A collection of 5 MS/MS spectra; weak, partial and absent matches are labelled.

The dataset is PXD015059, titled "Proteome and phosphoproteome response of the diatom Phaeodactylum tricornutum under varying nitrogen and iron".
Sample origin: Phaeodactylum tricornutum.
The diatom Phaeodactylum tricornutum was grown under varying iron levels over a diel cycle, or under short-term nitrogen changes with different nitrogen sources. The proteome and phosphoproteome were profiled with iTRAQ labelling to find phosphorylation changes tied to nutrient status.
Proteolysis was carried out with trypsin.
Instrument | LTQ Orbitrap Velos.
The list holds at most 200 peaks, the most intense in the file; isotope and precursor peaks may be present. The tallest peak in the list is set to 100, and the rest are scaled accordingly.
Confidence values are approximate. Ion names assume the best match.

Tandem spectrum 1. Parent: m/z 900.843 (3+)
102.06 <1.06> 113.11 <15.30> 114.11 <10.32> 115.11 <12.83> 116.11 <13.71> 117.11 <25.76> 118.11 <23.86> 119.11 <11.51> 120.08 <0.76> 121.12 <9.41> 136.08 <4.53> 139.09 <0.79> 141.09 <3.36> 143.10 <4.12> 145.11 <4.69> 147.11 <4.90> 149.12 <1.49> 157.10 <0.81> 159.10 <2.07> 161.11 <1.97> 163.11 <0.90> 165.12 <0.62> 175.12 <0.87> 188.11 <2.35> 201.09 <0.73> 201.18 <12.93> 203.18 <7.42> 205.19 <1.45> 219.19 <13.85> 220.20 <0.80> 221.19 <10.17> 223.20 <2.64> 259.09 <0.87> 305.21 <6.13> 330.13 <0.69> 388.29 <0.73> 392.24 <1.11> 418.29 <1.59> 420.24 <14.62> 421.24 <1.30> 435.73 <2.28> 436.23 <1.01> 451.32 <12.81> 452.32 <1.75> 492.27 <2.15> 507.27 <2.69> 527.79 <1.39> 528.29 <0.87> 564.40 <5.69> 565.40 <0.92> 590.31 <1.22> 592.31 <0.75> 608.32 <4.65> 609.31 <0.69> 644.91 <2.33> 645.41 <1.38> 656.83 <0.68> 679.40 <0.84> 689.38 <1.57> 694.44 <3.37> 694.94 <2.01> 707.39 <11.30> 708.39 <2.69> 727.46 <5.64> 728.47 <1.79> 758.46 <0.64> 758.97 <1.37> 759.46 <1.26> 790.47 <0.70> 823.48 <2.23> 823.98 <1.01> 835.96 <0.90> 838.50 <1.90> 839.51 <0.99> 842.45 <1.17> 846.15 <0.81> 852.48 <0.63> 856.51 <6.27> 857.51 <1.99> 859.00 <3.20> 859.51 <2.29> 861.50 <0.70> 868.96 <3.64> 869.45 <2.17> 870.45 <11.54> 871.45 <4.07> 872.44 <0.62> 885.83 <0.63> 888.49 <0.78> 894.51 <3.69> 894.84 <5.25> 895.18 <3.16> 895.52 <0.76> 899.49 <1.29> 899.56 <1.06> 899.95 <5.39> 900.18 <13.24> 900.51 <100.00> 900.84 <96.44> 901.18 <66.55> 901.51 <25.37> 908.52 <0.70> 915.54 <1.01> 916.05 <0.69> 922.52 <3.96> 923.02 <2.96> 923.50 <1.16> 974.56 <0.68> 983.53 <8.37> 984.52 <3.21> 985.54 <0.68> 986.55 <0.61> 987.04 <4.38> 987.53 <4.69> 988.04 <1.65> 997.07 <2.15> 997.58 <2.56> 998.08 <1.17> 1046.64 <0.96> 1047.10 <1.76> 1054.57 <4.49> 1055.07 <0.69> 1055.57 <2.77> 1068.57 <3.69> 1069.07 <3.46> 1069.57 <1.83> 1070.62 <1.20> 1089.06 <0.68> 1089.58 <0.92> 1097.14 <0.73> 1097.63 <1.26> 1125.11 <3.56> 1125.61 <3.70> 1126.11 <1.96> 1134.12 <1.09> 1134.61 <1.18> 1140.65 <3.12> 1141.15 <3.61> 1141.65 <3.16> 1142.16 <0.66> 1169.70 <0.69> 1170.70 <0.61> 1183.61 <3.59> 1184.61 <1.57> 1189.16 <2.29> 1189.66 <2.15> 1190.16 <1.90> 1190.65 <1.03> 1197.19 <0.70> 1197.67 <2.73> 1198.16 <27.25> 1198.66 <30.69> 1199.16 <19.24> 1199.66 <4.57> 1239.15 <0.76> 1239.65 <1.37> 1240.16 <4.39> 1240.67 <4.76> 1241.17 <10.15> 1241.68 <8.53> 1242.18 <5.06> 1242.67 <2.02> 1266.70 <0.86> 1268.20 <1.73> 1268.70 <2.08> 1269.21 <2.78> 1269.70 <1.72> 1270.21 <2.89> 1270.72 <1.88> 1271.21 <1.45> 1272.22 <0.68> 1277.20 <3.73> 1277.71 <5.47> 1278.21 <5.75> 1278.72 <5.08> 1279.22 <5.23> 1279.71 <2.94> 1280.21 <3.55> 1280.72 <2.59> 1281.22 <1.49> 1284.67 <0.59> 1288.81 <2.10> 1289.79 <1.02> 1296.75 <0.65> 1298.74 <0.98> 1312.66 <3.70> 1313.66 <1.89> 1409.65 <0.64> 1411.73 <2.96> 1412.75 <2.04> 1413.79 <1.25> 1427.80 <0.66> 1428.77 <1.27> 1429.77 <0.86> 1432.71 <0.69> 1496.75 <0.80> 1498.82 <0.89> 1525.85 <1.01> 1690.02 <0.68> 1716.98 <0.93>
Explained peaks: y1 at 451.32; y2 at 564.40; y3 at 727.46; y4 at 856.51; y5 at 1288.81; y5++ at 644.91; y6++ at 694.44; y7++ at 758.97; y8++ at 823.48; y9 at 1716.98; y9++ at 859.00; y10++ at 915.54; y11++ at 997.07; y13++ at 1097.14; y14++ at 1140.65; b1 at 420.24; b2 at 507.27; b3 at 608.32; b4 at 707.39; b5 at 870.45; b6 at 983.53; b7 at 1054.57; b8 at 1183.61; b9 at 1312.66; b10 at 1411.73; b11++ at 922.52; b12++ at 987.04; b13++ at 1068.57; b14++ at 1125.11; y4-H2O at 838.50; b3-H2O at 590.31; b4-H2O at 689.38; a1 at 392.24; a5 at 842.45; a9 at 1284.67; prec-H2O+++ at 894.51; prec+++ at 900.51; internal AE at 201.09; internal EE at 259.09; internal AEE at 330.13; imm(E) at 102.06; imm(Y) at 136.08; tag ion at 305.21; reporter at 113.11; reporter at 114.11; reporter at 115.11; reporter at 116.11; reporter at 117.11; reporter at 118.11; reporter at 119.11; reporter at 121.12; b1 13C at 421.24; y1 13C at 452.32; y2 13C at 565.40; b3 13C at 609.31; y5++ 13C at 645.41; y6++ 13C at 694.94; b4 13C at 708.39; y3 13C at 728.47; y8++ 13C at 823.98; y4-H2O 13C at 839.51; y4 13C at 857.51; y9++ 13C at 859.51; b5 13C at 871.45; prec-H2O+++ 13C at 894.84; prec-H2O+++ 13C2 at 895.18; prec+++ 13C at 900.84; prec+++ 13C2 at 901.18; prec+++ 13C3 at 901.51; y10++ 13C at 916.05; b11++ 13C at 923.02; b12++ 13C at 987.53; b12++ 13C2 at 988.04; y11++ 13C at 997.58; y11++ 13C2 at 998.08; b7 13C at 1055.57; b13++ 13C at 1069.07; b13++ 13C2 at 1069.57; b14++ 13C at 1125.61; b14++ 13C2 at 1126.11; y14++ 13C at 1141.15; y14++ 13C2 at 1141.65; y14++ 13C3 at 1142.16; b8 13C at 1184.61; b9 13C at 1313.66
Peptide: (+304.21)-DSTVYIAEEVK(+304.21)EYLK(+304.21) picked at isotope +1
Estimated confidence: 99%
Molecular formula: C102[13C]21H199N26[15N]3O37; Calculated mass: 2698.5197 Da; Cleavages seen: 14 of 14

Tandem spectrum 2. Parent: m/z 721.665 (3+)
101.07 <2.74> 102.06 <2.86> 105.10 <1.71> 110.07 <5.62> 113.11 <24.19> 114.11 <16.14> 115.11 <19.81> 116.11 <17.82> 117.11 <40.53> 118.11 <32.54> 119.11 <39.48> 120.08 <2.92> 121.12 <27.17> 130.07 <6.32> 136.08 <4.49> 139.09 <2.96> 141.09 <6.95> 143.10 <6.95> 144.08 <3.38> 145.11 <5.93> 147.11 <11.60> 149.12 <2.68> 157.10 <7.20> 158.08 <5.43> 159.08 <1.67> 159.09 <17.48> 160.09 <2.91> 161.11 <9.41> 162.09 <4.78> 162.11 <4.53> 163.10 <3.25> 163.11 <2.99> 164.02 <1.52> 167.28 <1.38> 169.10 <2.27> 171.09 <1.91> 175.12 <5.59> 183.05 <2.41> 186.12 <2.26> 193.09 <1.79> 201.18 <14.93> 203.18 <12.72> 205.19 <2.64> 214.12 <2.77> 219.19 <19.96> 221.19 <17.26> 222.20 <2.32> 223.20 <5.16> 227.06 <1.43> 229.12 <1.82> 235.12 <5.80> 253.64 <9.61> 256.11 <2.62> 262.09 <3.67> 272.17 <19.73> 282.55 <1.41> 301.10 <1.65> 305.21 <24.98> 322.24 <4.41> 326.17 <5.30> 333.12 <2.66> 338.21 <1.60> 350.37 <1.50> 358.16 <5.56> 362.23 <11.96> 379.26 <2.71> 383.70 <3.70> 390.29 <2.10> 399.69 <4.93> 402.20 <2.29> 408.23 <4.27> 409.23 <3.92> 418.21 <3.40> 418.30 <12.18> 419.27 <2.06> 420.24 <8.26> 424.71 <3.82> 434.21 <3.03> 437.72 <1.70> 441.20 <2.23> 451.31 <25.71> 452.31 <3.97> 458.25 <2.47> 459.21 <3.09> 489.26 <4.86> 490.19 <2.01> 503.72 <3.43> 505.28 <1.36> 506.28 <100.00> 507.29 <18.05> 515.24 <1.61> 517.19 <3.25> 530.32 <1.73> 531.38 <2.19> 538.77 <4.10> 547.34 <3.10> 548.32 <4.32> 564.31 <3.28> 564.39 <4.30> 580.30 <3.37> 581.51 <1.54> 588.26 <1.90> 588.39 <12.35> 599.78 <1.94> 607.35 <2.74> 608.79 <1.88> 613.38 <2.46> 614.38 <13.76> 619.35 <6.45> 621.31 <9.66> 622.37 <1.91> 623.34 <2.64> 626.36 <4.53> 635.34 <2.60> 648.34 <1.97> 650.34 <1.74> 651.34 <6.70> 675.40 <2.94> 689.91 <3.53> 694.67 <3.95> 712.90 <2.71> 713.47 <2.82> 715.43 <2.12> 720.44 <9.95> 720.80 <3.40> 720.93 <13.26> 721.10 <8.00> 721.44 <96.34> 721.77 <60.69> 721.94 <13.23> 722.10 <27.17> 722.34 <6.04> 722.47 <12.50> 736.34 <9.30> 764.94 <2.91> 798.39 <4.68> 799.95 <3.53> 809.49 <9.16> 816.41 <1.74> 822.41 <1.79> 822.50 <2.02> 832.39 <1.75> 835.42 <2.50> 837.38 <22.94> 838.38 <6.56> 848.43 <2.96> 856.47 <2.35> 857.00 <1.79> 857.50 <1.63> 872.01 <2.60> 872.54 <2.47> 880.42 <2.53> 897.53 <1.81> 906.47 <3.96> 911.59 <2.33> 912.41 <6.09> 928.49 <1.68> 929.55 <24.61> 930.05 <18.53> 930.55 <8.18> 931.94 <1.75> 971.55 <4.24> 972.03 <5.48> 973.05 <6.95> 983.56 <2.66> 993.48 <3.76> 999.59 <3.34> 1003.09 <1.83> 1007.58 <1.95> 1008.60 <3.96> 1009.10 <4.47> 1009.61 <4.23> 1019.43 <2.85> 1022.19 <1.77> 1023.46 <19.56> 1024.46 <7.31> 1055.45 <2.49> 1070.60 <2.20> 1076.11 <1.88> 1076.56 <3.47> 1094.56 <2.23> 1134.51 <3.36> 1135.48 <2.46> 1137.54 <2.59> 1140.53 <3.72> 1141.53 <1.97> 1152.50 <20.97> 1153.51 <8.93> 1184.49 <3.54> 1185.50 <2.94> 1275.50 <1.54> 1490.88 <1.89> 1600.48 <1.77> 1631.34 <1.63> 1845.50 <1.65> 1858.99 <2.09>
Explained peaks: y1 at 175.12; y2 at 272.17; y4 at 506.28; y4++ at 253.64; y5 at 621.31; y6 at 736.34; y7 at 837.38; y8 at 1023.46; y9 at 1152.50; b1 at 362.23; b2 at 580.30; b3 at 651.34; b5 at 912.41; b7 at 1140.53; y4-NH3 at 489.26; y8-NH3++ at 503.72; y9-H2O at 1134.51; y9-NH3 at 1135.48; b6-H2O at 993.48; a3 at 623.34; internal AM(+15.99)N at 333.12; imm(E) at 102.06; imm(H) at 110.07; imm(W) at 159.09; reporter at 113.11; reporter at 114.11; reporter at 115.11; reporter at 116.11; reporter at 117.11; reporter at 118.11; reporter at 119.11; reporter at 121.12; y4 13C at 507.29; y7 13C at 838.38; y8 13C at 1024.46; b7 13C at 1141.53; y9 13C at 1153.51
Peptide: (+304.21)-GW(+31.99)AM(+15.99)NVEWTDDPHPR
Estimated confidence: 90%
Molecular formula: C87[13C]7H135N26[15N]O30S; Calculated mass: 2161.9794 Da; Cleavages seen: 12 of 14

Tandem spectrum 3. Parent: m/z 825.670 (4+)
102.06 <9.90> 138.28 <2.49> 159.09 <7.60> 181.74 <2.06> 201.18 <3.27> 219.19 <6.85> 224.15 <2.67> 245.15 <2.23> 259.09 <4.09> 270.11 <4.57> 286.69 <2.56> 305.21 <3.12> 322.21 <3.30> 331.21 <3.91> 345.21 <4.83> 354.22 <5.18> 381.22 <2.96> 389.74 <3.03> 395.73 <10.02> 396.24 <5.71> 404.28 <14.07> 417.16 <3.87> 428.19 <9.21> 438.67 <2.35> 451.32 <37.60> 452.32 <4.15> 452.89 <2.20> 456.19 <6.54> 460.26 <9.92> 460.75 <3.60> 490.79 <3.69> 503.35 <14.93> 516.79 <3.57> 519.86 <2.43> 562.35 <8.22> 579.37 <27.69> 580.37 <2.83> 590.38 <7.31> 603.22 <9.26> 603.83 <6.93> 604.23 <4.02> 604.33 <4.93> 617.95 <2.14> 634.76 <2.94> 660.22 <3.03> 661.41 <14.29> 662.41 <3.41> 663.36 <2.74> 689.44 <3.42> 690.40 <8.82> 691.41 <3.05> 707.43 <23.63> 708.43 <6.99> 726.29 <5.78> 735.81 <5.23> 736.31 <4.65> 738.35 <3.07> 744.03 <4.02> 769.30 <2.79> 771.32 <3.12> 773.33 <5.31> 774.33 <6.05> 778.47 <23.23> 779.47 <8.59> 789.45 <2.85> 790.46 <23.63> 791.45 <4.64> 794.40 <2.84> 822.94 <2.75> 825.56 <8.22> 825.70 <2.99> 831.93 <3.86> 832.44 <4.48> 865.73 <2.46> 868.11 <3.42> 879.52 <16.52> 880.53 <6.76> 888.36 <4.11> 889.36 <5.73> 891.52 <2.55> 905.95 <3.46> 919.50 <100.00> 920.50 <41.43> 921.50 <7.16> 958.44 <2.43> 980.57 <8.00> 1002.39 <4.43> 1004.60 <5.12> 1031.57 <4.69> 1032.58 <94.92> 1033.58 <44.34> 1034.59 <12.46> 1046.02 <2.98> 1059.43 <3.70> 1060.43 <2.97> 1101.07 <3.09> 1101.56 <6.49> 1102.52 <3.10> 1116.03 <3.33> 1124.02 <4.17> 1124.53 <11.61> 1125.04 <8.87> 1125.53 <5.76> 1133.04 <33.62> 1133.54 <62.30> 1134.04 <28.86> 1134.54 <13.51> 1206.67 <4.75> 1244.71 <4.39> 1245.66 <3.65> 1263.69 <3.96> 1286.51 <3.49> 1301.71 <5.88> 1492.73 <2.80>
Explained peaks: y1 at 451.32; y2 at 579.37; y3 at 707.43; y3++ at 354.22; y4 at 778.47; y4++ at 389.74; y5 at 879.52; y6 at 980.57; y6++ at 490.79; y8 at 1206.67; y8++ at 603.83; y9 at 1263.69; y11 at 1492.73; y13++ at 831.93; y18++ at 1133.04; b1 at 404.28; b2 at 503.35; b3 at 590.38; b4 at 661.41; b5 at 790.46; b6 at 919.50; b7 at 1032.58; y2-NH3 at 562.35; y3-NH3 at 690.40; y4-NH3++ at 381.22; y9-H2O at 1245.66; y11-NH3++ at 738.35; y18-H2O++ at 1124.02; y18-NH3++ at 1124.53; internal EE at 259.09; internal PDG at 270.11; internal SAEE at 417.16; internal PDGW at 456.19; internal PDGWM(+15.99) at 603.22; imm(E) at 102.06; imm(W) at 159.09; tag ion at 305.21; y1 13C at 452.32; y2 13C at 580.37; y8++ 13C at 604.33; b4 13C at 662.41; y3-NH3 13C at 691.41; y3 13C at 708.43; y4 13C at 779.47; y13++ 13C at 832.44; y5 13C at 880.53; b6 13C at 920.50; b6 13C2 at 921.50; b7 13C at 1033.58; b7 13C2 at 1034.59; y18-NH3++ 13C at 1125.04; y18++ 13C at 1133.54; y18++ 13C2 at 1134.04; y18++ 13C3 at 1134.54
Peptide: (+304.21)-VVSAEEIPDGWM(+15.99)GLDNGPETTAQQK(+304.21) picked at isotope +3
Estimated confidence: 65%
Other candidates: (+304.21)-VVSAEEIPDGW(+15.99)MGLDNGPETTAQQK(+304.21) picked at isotope +3 (15%); (+304.21)-VVSAEEIPDGWM(+15.99)GLDN(+0.98)GPETTAQQK(+304.21) picked at isotope +2 (15%)

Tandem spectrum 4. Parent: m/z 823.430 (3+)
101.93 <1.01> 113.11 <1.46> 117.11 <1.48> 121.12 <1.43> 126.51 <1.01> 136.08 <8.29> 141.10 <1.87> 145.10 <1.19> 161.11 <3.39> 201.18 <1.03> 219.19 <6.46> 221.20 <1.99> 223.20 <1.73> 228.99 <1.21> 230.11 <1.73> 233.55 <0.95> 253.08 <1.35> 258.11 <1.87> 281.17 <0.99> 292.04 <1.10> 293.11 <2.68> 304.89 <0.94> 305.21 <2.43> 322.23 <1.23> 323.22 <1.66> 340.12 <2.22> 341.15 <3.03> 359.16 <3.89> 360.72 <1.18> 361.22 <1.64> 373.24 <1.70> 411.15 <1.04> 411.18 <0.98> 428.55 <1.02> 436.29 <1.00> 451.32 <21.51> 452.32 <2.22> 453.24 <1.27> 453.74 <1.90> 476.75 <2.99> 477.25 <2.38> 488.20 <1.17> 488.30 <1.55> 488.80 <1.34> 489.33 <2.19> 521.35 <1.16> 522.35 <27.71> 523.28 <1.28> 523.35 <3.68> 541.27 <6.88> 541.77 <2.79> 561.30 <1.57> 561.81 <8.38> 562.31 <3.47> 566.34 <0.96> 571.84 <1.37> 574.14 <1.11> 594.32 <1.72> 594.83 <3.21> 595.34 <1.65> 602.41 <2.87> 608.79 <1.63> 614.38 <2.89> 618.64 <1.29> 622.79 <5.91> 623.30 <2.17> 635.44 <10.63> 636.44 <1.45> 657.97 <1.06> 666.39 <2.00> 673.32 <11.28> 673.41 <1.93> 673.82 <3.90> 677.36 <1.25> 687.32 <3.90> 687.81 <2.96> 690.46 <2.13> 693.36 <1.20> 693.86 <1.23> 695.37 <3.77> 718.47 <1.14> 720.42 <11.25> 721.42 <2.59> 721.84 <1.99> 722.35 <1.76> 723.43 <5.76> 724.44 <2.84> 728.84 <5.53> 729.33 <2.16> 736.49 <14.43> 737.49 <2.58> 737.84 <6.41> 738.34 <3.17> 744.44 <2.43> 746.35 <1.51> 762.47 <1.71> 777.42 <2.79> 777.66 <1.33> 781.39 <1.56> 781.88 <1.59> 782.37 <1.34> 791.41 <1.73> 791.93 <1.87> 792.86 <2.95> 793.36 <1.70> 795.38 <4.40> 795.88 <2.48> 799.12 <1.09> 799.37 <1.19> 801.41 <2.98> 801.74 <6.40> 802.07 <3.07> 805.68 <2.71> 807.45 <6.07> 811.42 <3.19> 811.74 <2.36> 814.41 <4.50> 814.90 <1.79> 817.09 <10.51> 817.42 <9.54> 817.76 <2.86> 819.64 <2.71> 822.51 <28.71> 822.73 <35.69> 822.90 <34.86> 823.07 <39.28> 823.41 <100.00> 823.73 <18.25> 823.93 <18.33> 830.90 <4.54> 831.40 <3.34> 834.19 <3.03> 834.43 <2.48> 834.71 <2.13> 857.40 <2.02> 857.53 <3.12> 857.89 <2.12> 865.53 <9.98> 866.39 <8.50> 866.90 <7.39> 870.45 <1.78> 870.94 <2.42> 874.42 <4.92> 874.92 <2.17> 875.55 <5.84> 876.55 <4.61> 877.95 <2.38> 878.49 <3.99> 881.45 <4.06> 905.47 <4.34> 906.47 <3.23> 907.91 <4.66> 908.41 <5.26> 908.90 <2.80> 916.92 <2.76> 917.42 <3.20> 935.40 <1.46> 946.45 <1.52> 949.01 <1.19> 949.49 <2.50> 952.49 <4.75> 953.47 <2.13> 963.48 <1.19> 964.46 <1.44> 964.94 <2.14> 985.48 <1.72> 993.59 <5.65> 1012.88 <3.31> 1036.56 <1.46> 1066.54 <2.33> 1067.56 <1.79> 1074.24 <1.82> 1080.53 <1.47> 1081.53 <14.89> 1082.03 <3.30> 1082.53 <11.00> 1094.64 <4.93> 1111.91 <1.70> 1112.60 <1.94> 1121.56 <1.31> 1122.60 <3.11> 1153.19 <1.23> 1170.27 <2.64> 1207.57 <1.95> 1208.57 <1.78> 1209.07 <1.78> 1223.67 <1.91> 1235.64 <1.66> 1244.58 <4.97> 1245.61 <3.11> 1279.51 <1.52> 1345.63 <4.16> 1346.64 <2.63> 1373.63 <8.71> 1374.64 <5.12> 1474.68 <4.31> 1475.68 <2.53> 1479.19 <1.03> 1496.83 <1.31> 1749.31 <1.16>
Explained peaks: y1 at 451.32; y2 at 522.35; y3 at 635.44; y4 at 736.49; y5 at 865.53; y6 at 993.59; y7 at 1094.64; y8 at 1223.67; y9++ at 693.86; b2 at 523.28; b3 at 594.32; b4 at 695.37; b5 at 881.45; b6 at 952.49; b7 at 1081.53; b8 at 1244.58; b9 at 1373.63; b10 at 1474.68; y4-H2O at 718.47; y6-H2O++ at 488.30; y12-H2O++ at 877.95; b4-H2O at 677.36; a9 at 1345.63; prec-H2O+++ at 817.09; internal ETQ-H2O at 341.15; internal ETQ at 359.16; internal ETQE at 488.20; imm(Y) at 136.08; tag ion at 305.21; reporter at 113.11; reporter at 117.11; reporter at 121.12; y1 13C at 452.32; y6-H2O++ 13C at 488.80; y2 13C at 523.35; y3 13C at 636.44; y4 13C at 737.49; prec-H2O+++ 13C at 817.42; prec-H2O+++ 13C2 at 817.76; b7 13C at 1082.53; a9 13C at 1346.64; b9 13C at 1374.64; b10 13C at 1475.68
Peptide: (+304.21)-M(+15.99)AATWAQ(+0.98)YETQETLAK(+304.21) picked at isotope +1
Estimated confidence: 90%
Molecular formula: C95[13C]14H171N25[15N]2O35S; Calculated mass: 2466.2562 Da; Cleavages seen: 14 of 15

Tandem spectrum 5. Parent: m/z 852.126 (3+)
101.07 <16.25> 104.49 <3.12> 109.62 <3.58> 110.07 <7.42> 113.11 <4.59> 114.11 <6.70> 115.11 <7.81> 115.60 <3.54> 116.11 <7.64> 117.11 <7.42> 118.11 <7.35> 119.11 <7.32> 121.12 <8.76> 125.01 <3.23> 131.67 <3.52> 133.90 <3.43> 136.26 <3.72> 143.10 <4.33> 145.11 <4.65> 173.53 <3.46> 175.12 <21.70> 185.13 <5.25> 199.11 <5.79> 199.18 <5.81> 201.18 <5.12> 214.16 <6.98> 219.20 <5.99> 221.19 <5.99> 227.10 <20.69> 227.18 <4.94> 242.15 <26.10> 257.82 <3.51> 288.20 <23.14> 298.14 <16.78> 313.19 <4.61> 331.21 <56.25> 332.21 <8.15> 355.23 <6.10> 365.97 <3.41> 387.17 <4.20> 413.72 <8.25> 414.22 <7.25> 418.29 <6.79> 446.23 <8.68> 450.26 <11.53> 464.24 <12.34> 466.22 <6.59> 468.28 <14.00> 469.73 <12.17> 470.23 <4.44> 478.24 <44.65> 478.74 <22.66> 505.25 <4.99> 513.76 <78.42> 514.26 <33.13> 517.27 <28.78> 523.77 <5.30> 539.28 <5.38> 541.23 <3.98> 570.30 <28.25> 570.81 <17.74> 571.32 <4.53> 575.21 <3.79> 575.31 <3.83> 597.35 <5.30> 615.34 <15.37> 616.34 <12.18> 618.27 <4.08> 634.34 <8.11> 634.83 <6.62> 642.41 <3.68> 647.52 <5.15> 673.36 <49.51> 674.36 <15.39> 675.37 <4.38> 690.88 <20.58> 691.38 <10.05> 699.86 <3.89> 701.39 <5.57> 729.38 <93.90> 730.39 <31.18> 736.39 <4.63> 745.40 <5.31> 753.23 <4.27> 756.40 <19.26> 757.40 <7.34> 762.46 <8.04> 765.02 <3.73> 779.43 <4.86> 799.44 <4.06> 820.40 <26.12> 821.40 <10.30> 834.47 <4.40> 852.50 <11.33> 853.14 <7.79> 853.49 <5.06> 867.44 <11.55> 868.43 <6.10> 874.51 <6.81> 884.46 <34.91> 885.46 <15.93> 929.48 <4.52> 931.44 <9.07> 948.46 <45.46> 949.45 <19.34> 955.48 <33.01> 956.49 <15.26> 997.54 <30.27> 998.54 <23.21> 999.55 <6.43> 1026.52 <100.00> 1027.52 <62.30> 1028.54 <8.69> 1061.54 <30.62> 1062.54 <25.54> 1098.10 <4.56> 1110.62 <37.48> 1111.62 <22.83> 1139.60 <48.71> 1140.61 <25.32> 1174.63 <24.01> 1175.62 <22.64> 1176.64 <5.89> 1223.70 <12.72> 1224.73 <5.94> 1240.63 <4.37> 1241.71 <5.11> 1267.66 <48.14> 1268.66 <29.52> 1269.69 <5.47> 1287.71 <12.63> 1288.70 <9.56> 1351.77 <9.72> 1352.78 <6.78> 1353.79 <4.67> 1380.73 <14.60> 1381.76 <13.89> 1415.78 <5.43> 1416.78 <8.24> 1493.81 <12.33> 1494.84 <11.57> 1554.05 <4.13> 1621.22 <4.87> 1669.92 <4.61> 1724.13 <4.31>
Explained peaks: y1 at 175.12; y3 at 331.21; y4 at 446.23; y5 at 517.27; y7 at 673.36; y8 at 820.40; y9 at 948.46; y10 at 1061.54; y11 at 1174.63; y12 at 1287.71; y13 at 1415.78; b1 at 468.28; b2 at 615.34; b3 at 729.38; b5 at 955.48; b6 at 1026.52; b7 at 1139.60; b8 at 1267.66; b9 at 1380.73; b10 at 1493.81; y9-CH4SO at 884.46; y9-NH3 at 931.44; y9-NH3++ at 466.22; y10-CH4SO at 997.54; y11-CH4SO at 1110.62; y12-CH4SO at 1223.70; y13-CH4SO at 1351.77; y14-NH3++ at 756.40; a3 at 701.39; internal AI at 185.13; internal PE-CO at 199.11; internal IL-CO at 199.18; internal IQ-CO at 214.16; internal PE at 227.10; internal IL at 227.18; internal IQ at 242.15; internal PEA at 298.14; internal AIQ at 313.19; internal PEAIQ at 539.28; imm(Q) at 101.07; reporter at 113.11; reporter at 114.11; reporter at 115.11; reporter at 116.11; reporter at 117.11; reporter at 118.11; reporter at 119.11; reporter at 121.12; y3 13C at 332.21; b2 13C at 616.34; y7 13C at 674.36; y7 13C2 at 675.37; b3 13C at 730.39; y8 13C at 821.40; y9-CH4SO 13C at 885.46; y9 13C at 949.45; b6 13C at 1027.52; y10 13C at 1062.54; y11-CH4SO 13C at 1111.62; b7 13C at 1140.61; y11 13C at 1175.62; b8 13C at 1268.66; y12 13C at 1288.70; y13-CH4SO 13C at 1352.78; y13-CH4SO 13C2 at 1353.79; y13 13C at 1416.78
Peptide: (+304.21)-YFNPEAIQILIQM(+15.99)GVAN(+0.98)GVR
Estimated confidence: 99%
Molecular formula: C108[13C]7H184N29[15N]O33S; Calculated mass: 2553.3568 Da; Cleavages seen: 16 of 19